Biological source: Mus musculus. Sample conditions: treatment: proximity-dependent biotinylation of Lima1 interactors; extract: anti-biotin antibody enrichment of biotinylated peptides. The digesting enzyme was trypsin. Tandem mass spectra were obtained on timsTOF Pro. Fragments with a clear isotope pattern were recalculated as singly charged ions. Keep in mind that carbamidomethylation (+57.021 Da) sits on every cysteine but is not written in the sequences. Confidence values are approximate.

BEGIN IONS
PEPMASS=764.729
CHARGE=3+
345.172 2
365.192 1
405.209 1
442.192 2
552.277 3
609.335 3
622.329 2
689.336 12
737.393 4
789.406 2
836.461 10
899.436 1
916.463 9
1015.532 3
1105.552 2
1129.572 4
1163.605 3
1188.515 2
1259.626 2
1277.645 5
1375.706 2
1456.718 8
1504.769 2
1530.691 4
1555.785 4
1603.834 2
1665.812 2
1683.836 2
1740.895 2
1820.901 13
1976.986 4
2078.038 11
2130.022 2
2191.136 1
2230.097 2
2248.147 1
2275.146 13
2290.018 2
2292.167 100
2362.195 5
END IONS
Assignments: 345.172 -> y5 2+ | 365.192 -> internal VHQ | 405.209 -> y3 | 442.192 -> internal PTEN | 552.277 -> y4 | 609.335 -> b6 | 689.336 -> y5 | 737.393 -> b7 | 836.461 -> b8 | 899.436 -> y7-NH3 | 916.463 -> y7 | 1015.532 -> y8 | 1129.572 -> y9 | 1163.605 -> b11 | 1259.626 -> b12-H2O | 1277.645 -> b12 | 1456.718 -> y12 | 1504.769 -> b14 | 1555.785 -> y13 | 1603.834 -> b15 | 1683.836 -> y14 | 1740.895 -> b16 | 1820.901 -> y15 | 1976.986 -> y17 | 2078.038 -> y18 | 2191.136 -> y19 | 2292.167 -> p
Possible peptides:
1. TLTGVHQVPTENVQVHFTER	near certain
Modified residues: none; Elemental formula: C100H158N30O32; Calculated mass: 2291.1658 Da; Explained intensity: 83%; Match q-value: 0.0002; Source protein: Calcyclin-binding protein (Cacybp, Q9CXW3); Protein's organism: Mus musculus; Precursor neutral mass: 2291.165 Da; Residues the ladder does not order: G4-V5, P9-E11, T18-R20